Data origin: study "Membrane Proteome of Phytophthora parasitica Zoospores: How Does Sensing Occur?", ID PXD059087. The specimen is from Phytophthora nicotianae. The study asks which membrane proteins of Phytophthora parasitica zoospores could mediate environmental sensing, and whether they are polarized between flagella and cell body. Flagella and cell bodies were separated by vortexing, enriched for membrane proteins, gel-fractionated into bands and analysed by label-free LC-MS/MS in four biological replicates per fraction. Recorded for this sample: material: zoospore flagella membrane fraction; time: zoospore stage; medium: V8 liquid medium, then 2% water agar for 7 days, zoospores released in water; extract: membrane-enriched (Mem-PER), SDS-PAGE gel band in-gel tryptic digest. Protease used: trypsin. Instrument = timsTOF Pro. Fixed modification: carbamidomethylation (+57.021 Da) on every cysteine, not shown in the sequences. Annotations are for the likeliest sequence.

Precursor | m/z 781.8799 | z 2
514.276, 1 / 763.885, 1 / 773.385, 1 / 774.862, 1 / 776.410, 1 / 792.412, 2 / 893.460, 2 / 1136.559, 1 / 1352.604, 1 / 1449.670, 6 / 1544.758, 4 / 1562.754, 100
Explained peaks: y7 = 792.412 | y8 = 893.460 | y12 = 1352.604 | y13 = 1449.670 | p = 1562.754
Proposed sequence: LPETDNTSLTCAAR(+14.02)
Chance of being right: 0.30
Alternatives: none